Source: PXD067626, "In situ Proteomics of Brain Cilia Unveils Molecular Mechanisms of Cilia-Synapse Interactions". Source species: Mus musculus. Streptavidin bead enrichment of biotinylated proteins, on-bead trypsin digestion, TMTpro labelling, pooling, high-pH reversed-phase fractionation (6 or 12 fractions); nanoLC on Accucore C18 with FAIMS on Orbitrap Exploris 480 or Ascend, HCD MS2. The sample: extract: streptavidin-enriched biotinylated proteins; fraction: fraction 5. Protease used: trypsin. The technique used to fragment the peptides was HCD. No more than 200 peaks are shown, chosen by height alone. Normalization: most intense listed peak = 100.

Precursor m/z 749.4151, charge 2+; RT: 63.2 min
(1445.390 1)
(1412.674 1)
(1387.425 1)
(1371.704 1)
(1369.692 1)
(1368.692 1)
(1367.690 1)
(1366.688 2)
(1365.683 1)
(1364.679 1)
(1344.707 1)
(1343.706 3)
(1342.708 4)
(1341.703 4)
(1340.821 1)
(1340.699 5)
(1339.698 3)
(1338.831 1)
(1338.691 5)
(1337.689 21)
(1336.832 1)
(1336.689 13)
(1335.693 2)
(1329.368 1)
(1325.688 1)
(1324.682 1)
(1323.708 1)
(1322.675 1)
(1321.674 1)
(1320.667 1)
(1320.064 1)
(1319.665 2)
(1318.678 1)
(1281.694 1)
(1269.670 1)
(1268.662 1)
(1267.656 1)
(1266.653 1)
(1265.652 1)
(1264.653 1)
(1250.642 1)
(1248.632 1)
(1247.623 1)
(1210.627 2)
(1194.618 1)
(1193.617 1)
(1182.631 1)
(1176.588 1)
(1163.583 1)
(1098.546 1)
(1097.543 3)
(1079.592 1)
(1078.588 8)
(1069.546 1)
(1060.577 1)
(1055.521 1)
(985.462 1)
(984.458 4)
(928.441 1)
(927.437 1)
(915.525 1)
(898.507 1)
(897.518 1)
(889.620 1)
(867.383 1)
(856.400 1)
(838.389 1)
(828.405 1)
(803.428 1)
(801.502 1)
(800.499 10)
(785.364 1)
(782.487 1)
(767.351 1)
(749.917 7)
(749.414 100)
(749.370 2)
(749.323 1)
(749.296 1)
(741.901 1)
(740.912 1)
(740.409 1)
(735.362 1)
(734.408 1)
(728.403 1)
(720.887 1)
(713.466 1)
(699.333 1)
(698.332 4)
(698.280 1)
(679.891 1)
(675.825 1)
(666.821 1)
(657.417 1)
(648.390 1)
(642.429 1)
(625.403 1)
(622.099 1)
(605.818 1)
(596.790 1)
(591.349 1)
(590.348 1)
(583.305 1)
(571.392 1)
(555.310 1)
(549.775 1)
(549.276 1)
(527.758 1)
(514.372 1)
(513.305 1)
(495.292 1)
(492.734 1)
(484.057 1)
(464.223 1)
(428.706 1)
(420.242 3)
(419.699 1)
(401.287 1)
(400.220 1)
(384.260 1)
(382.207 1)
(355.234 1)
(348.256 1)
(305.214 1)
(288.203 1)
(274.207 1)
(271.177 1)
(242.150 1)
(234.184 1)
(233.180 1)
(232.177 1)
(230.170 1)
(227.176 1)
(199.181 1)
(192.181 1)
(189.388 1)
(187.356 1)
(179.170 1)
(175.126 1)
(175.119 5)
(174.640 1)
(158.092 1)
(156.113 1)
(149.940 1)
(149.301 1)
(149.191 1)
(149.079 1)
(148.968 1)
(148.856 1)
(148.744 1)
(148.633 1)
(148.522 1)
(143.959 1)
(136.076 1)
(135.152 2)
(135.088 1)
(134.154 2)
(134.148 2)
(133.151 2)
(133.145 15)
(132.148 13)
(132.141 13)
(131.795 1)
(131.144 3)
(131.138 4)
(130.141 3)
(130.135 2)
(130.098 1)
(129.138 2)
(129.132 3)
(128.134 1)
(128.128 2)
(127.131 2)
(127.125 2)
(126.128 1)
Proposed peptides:
  [TMTpro]-DYDSAAGLLIR: 99%
Modified residues: a TMTpro tag on the N-terminus | Intensity explained: 71% | Bond coverage: 10 of 10 | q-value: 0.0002 | Protein's organism: Mus musculus | Measured neutral mass: 1496.816 Da
Interpreted peaks: [(126.128, "tag reporter"), (127.125, "tag reporter"), (127.131, "tag reporter"), (128.128, "tag reporter"), (128.134, "tag reporter"), (129.132, "tag reporter"), (129.138, "tag reporter"), (130.135, "tag reporter"), (130.141, "tag reporter"), (131.138, "tag reporter"), (131.144, "tag reporter"), (132.141, "tag reporter"), (132.148, "tag reporter"), (133.145, "tag reporter"), (133.151, "tag reporter"), (134.148, "tag reporter"), (134.154, "tag reporter"), (135.152, "tag reporter"), (136.076, "imm. Y"), (158.092, "y1-NH3"), (175.119, "y1"), (199.181, "int LL-CO"), (227.176, "int LL"), (242.150, "int AGL"), (271.177, "y2-NH3"), (288.203, "y2"), (305.214, "cleaved tag"), (355.234, "int AGLL"), (384.260, "y3-NH3"), (401.287, "y3"), (420.242, "b1"), (514.372, "y4"), (555.310, "a2"), (571.392, "y5"), (583.305, "b2"), (625.403, "y6-NH3"), (642.429, "y6"), (698.332, "b3"), (699.333, "b3 13C"), (713.466, "y7"), (740.409, "precursor-H2O++"), (740.912, "precursor-H2O++ 13C"), (749.414, "precursor++"), (749.917, "precursor++ 13C"), (767.351, "b4-H2O"), (782.487, "y8-H2O"), (785.364, "b4"), (800.499, "y8"), (801.502, "y8 13C"), (828.405, "a5"), (838.389, "b5-H2O"), (856.400, "b5"), (897.518, "y9-H2O"), (898.507, "y9-NH3"), (915.525, "y9"), (927.437, "b6"), (928.441, "b6 13C"), (984.458, "b7"), (985.462, "b7 13C"), (1060.577, "y10-H2O"), (1069.546, "a8"), (1078.588, "y10"), (1079.592, "y10 13C"), (1097.543, "b8"), (1098.546, "b8 13C"), (1182.631, "a9"), (1210.627, "b9"), (1323.708, "b10")]